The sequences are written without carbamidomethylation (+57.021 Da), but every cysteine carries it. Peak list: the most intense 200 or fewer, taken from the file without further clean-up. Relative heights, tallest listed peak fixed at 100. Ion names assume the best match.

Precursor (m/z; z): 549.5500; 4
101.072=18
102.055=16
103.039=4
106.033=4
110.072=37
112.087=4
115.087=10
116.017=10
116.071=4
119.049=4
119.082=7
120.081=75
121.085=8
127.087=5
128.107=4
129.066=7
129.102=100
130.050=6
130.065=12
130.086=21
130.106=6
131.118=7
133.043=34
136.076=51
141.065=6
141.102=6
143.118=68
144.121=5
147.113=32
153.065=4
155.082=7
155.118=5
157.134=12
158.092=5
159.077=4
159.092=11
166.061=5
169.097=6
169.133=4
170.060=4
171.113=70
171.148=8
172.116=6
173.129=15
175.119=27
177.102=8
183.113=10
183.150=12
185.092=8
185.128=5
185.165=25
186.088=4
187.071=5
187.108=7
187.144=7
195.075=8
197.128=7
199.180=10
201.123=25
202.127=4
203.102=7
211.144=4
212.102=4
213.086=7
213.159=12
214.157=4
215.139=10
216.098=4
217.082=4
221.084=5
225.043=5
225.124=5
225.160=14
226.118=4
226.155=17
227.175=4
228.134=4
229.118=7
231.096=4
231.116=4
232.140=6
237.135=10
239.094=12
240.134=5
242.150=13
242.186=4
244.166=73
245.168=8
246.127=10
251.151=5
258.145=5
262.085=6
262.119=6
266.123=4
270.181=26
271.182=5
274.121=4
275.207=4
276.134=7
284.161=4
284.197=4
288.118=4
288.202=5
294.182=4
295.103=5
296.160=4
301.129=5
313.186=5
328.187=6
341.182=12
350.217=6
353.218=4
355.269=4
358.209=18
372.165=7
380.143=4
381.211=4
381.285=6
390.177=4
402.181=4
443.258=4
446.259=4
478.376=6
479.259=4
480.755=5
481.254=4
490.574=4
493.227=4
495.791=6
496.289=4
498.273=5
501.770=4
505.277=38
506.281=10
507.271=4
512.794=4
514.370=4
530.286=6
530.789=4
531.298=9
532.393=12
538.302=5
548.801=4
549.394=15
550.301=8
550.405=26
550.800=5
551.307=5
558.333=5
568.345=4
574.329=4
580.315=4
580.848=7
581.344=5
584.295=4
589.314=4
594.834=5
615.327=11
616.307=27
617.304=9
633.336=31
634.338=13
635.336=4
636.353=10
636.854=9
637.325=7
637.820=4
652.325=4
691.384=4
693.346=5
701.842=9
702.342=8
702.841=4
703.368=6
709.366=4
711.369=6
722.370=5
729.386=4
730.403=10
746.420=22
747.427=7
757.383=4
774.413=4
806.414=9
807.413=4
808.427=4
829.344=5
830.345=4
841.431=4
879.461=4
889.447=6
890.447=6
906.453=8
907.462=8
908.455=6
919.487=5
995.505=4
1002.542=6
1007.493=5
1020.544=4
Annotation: 147.113 y1, 244.166 y2, 358.209 y3, 505.277 y4, 633.336 y5, 746.420 y6, 906.453 y7, 1007.493 y8, 171.113 b2, 270.181 b3, 538.302 b11²⁺, 594.834 b12²⁺, 919.487 b17²⁺, 129.102 y1-H2O, 130.086 y1-NH3, 226.155 y2-H2O, 341.182 y3-NH3, 616.307 y5-NH3, 729.386 y6-NH3, 636.353 b13-H2O²⁺, 143.118 a2, 242.186 a3, 284.197 int AVL, 328.187 int VLD, 390.177 int QFN, 402.181 int CLQ, 101.072 Imm-Q, 110.072 Imm-H, 120.081 Imm-F, 133.043 Imm-C(cam), 121.085 Imm-F iso1, 144.121 a2 iso1, 172.116 b2 iso1, 245.168 y2 iso1, 271.182 b3 iso1, 506.281 y4 iso1, 617.304 y5-NH3 iso1, 634.338 y5 iso1, 635.336 y5 iso2, 636.854 b13-H2O²⁺ iso1, 747.427 y6 iso1, 907.462 y7 iso1
Top candidate: VAVLDGKHTGPITCLQFNPK
Estimated confidence: 90%
Theoretical neutral mass: 2194.1569 Da
Matched intensity: 45%
Bond coverage: 11 of 19
Taxon: Homo sapiens

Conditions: The sample was taken from Homo sapiens. Recorded for this sample: material: peripheral blood mononuclear cells; treatment: inflammatory stimulation plus dexamethasone; extract: nuclear proteins; method: Q Exactive LC-MS/MS. Protease: trypsin. Fragmented by HCD.